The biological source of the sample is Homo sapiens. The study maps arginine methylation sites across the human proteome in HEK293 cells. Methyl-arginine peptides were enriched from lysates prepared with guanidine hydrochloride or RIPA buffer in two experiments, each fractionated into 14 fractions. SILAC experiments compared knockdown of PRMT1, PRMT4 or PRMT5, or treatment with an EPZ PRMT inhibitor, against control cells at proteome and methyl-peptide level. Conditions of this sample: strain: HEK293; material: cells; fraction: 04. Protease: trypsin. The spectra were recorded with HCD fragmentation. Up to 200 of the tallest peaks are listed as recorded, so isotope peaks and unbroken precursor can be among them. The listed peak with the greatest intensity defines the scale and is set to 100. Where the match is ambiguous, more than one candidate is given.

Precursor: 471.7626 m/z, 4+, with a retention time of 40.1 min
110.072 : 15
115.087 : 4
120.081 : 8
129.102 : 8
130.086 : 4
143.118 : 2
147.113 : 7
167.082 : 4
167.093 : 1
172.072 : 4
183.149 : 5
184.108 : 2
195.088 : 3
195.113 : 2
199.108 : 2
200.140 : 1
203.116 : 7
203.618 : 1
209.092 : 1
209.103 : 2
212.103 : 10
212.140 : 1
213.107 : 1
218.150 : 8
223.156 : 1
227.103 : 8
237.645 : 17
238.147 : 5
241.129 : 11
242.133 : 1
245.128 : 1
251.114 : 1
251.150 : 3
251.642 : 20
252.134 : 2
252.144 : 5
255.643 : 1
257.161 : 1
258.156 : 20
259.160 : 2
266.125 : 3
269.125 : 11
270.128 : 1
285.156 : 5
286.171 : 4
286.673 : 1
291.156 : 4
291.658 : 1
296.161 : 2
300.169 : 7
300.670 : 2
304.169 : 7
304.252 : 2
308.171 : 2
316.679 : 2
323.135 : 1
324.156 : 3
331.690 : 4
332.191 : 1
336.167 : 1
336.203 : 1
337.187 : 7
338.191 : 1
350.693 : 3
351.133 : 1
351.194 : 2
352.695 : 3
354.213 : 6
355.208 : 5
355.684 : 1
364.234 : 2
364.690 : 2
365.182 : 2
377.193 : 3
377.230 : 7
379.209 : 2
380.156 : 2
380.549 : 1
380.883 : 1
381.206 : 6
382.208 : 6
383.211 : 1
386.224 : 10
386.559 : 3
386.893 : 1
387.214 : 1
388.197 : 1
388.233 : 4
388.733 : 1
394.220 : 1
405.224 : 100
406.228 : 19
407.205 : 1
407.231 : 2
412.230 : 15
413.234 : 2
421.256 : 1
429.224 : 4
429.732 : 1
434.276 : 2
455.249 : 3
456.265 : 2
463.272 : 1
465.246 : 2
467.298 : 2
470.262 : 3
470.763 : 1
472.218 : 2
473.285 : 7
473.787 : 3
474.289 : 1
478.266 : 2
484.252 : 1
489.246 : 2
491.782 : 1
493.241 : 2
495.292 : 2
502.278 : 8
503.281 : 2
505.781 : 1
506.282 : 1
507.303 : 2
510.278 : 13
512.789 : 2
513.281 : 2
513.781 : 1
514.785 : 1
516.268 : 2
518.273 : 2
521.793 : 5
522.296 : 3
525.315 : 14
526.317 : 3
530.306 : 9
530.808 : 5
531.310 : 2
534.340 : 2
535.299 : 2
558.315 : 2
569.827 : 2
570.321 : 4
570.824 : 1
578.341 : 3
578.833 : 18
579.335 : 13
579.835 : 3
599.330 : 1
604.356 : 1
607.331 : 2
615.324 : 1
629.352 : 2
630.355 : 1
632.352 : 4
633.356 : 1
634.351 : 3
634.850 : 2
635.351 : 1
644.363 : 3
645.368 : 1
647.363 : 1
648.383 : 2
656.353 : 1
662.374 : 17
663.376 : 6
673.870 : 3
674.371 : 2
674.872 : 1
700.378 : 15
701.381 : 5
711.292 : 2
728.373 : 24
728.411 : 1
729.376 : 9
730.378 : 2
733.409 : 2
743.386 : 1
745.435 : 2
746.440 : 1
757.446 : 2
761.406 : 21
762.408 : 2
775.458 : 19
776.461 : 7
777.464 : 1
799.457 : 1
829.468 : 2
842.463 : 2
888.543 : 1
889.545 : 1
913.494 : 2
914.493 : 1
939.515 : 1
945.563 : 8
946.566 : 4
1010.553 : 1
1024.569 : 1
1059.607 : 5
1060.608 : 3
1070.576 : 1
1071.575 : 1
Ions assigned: y1 +K at 147.113, y2 +A at 218.150, y3 +H at 355.208, y4 +G at 412.230, y5 +I at 525.315, y6 +H at 662.374, y6^2 at 331.690, y7 +L at 775.458, y7^2 at 388.233, y8 +I at 888.543, y9 +G at 945.563, y10 +N at 1059.607, y10^2 at 530.306, y11^2 +P at 578.833, y11^3 at 386.224, b2 +TR at 258.156, b3 +F at 405.224, b3^2 at 203.116, b4 +P at 502.278, b4^2 at 251.642, b5 +P at 599.330, b5^2 at 300.169, b6 +E at 728.373, b6^2 at 364.690, y1-18 at 129.102, y1-17 at 130.086, y2-18 at 200.140, y4-18 at 394.220, y10-17^2 at 521.793, y11-17^2 at 570.321, y12-18^2 at 634.351, b2-17 at 241.129, b3-18 at 387.214, b3-17 at 388.197, b6-18^2 at 355.684, a3 at 377.230, a6 at 700.378, int. GH-28 at 167.093, int. NG at 172.072, int. PN-28 at 184.108, int. GH at 195.088, int. PP at 195.113, int. PE-28 at 199.108, int. PE-18 at 209.092, int. HA at 209.103, int. PN at 212.103, int. LH-28 at 223.156, int. PE at 227.103, int. FP at 245.128, int. LH at 251.150, int. GHA at 266.125, int. PNG at 269.125, int. NGI at 285.156, int. HIG at 308.171, int. PPE at 324.156, int. ILH at 364.234, int. IGHA at 379.209, int. PNGI at 382.208, int. GILH at 421.256, int. PNGIL at 495.292, int. PNGILH at 632.352, immonium H at 110.072, immonium F at 120.081, b3^2 iso1 at 203.618, int. PN iso1 at 213.107, b2-17 iso1 at 242.133, b4^2 iso1 at 252.144, b2 iso1 at 259.160, int. PNG iso1 at 270.128, b5^2 iso1 at 300.670, y6^2 iso1 at 332.191, int. PNGI iso1 at 383.211, y11^3 iso1 at 386.559, y11^3 iso2 at 386.893, y7^2 iso1 at 388.733, b3 iso1 at 406.228, b3 iso2 at 407.231, y4 iso1 at 413.234, b4 iso1 at 503.281, y10-17^2 iso1 at 522.296, y5 iso1 at 526.317, y10^2 iso1 at 530.808, y10^2 iso2 at 531.310, y11-17^2 iso1 at 570.824, y11^2 iso1 at 579.335, y11^2 iso2 at 579.835, int. PNGILH iso1 at 633.356, y12-18^2 iso1 at 634.850, y12-18^2 iso2 at 635.351, y6 iso1 at 663.376, a6 iso1 at 701.381, b6 iso1 at 729.376, b6 iso2 at 730.378, y7 iso1 at 776.461, y7 iso2 at 777.464, y8 iso1 at 889.545, y9 iso1 at 946.566, y10 iso1 at 1060.608
Likeliest peptide: TRFPPEPNGILHIGHAK
Estimated probability: 99%
Other candidates: none in contention
Theoretical neutral mass: 1883.0166 Da
Precursor error: +2.5 ppm
Bond coverage: 15 of 16
From protein: Glutamine--tRNA ligase (QARS1, P47897)
Observed mass: 1883.021 Da